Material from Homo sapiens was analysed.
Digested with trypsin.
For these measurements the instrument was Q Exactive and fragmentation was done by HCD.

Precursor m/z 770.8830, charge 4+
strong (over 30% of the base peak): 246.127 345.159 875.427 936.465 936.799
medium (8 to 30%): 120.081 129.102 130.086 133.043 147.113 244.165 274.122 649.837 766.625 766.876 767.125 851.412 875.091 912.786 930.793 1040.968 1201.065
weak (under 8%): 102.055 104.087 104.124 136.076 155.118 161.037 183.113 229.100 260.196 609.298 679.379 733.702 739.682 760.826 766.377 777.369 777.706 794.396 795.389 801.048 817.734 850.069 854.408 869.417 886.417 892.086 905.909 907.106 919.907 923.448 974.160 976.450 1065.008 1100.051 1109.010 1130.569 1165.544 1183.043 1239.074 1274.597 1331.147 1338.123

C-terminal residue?
Lysine, i.e. K.

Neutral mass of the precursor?
3079.503 Da, the result of (m/z minus 1.00728) times 4.

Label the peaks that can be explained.
147.113 [y1], 260.196 [y2], 679.379 [y6], 794.396 [y7], 923.448 [y8], 1100.051 [y18++], 733.702 [y18+++], 817.734 [y20+++], 851.412 [y21+++], 875.091 [y22+++], 912.786 [y23+++], 936.465 [y24+++], 974.160 [y25+++], 274.122 [b2], 345.159 [b3], 892.086 [b23+++], 129.102 [y1-H2O], 130.086 [y1-NH3], 777.369 [y7-NH3], 133.043 [a1], 246.127 [a2], 766.377 [precursor-H2O++++], 766.625 [precursor-NH3++++], 102.055 [imm(E)], 120.081 [imm(F)], 766.876 [precursor-NH3++++ isotope], 767.125 [precursor-NH3++++ 2nd isotope], 875.427 [y22+++ isotope], 936.799 [y24+++ isotope]

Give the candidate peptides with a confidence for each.
C[Carbamidomethyl]LALATHDNPLRREEMHLEDSANFIK
Match confidence: 99%

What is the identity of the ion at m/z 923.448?
That peak, m/z 923.448, is y8: the last 8 residues (EDSANFIK), charge 1+.

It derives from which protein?
Sarcoplasmic/endoplasmic reticulum calcium ATPase 2 (ATP2A2, P16615), residues 560 to 585.

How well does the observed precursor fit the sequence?
Error in ppm: +2.0 (calculated m/z 770.8815).